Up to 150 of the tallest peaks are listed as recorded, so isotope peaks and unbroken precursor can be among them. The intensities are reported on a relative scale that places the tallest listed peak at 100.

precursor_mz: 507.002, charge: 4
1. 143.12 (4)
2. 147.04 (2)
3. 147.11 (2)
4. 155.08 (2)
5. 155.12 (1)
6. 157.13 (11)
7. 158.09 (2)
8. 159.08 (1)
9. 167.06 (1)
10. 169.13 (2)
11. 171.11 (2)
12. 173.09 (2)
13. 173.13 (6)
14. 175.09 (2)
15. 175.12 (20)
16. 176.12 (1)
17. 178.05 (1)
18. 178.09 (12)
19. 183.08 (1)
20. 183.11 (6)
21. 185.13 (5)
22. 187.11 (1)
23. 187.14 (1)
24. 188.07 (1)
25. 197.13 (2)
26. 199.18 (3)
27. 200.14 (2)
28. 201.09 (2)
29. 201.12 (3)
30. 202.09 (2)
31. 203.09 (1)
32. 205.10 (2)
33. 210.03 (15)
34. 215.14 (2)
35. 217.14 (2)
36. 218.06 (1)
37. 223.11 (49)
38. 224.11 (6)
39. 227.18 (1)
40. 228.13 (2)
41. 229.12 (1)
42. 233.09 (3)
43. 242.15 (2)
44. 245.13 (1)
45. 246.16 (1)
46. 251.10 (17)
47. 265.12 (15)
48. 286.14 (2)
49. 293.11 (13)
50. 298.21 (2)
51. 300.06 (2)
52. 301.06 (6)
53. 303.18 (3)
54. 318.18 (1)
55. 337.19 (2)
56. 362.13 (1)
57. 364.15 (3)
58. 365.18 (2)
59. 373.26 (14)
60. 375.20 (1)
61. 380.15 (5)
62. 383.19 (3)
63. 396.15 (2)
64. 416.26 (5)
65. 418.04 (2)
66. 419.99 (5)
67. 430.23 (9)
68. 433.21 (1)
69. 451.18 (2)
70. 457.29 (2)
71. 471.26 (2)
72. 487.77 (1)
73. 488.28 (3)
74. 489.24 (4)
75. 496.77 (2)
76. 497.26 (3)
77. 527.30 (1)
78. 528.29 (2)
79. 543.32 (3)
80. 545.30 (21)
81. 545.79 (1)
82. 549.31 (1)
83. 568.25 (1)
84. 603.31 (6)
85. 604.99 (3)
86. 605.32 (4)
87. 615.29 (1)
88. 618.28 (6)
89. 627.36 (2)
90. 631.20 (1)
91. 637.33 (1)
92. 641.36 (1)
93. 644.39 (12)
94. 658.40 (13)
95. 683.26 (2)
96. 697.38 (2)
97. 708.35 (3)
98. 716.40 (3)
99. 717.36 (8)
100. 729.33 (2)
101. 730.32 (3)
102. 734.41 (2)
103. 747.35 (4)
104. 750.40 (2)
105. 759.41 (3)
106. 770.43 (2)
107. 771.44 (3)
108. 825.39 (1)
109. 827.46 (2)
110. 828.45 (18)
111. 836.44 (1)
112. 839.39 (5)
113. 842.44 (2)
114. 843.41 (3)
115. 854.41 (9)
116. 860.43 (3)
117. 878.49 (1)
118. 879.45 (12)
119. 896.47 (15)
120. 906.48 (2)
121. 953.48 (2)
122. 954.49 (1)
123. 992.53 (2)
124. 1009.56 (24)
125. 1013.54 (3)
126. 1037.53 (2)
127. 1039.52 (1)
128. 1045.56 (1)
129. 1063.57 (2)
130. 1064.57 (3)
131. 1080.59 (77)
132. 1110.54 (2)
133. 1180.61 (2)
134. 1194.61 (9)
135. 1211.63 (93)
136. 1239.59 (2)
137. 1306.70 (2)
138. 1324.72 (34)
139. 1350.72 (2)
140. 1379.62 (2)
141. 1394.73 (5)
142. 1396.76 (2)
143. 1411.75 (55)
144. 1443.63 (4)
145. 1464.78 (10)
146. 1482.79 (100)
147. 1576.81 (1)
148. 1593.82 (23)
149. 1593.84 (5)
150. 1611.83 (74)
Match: YSYEASLMALHDRDVVR
ID confidence: 0.99
Next best: -
PTMs: none
Theoretical neutral mass: 2023.9786 Da
Matched intensity: 71%
Order not shown by the fragments: Y1-S2
Fragment annotation: 157.13: internal AL-CO, 158.09: y1-NH3, 159.08: internal AS, 173.09: internal EA-CO, 173.13: internal SL-CO, 175.09: internal MA-CO, 175.12: y1, 176.12: y1 13C, 183.08: internal EA-H2O, 183.11: internal SL-H2O, 185.13: internal AL, 201.09: internal EA, 201.12: internal SL, 203.09: internal MA, 217.14: internal LM-CO, 223.11: a2, 224.11: a2 13C, 233.09: b2-H2O, 245.13: internal LM, 251.10: b2, 265.12: internal YE-CO, 293.11: internal YE, 337.19: y8^3, 362.13: internal SYE-H2O, 364.15: internal YEA, 373.26: y3, 380.15: internal SYE, 396.15: b3-H2O, 451.18: internal SYEA, 471.26: y12^3, 488.28: y4, 496.77: y8-NH3^2, 627.36: y5-NH3, 644.39: y5, 683.26: b6-H2O, 697.38: y12-H2O^2, 759.41: y6, 879.45: y7-NH3, 896.47: y7, 992.53: y8-NH3, 1009.56: y8, 1063.57: y9-NH3, 1080.59: y9, 1194.61: y10-NH3, 1211.63: y10, 1306.70: y11-H2O, 1324.72: y11, 1394.73: y12-NH3, 1411.75: y12, 1464.78: y13-H2O, 1482.79: y13, 1593.82: y14-H2O, 1611.83: y14

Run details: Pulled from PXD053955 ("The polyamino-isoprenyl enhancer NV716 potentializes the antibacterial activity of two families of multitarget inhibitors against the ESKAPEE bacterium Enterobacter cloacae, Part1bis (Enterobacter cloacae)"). The biological material was derived from Enterobacter cloacae. Conditions of this sample: strain: ATCC 23355; material: cell lysate; extract: streptavidin enrichment of click-labelled proteins. The proteins had been digested by trypsin. Acquisition was done on Q Exactive Plus. Fragments with a clear isotope pattern were recalculated as singly charged ions.